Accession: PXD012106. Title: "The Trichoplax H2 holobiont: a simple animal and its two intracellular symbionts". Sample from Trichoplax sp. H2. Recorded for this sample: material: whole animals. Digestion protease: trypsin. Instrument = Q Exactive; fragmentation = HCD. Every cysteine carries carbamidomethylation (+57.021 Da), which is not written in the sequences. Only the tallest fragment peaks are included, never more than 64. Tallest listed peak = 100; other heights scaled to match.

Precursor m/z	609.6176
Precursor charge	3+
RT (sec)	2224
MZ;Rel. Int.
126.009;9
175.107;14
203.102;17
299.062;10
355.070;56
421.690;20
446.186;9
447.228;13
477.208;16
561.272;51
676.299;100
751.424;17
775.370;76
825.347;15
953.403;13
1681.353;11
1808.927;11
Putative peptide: TTDNHQQQVVDNNASR - 0.90
Modifications: none
Elemental formula: C71H115N27O30
Monoisotopic mass: 1825.8303 Da
Explained intensity: 69%
Backbone bonds with an ion: 7 of 15
Protein match: GYF domain-containing protein (TRIADDRAFT_57541, B3RZQ7)
Precursor neutral mass: 1825.831 Da
Matched peaks: {"175.107": "a2", "203.102": "b2", "447.228": "y4", "477.208": "b8²⁺", "561.272": "y5", "676.299": "y6", "775.370": "y7", "825.347": "b7", "953.403": "b8"}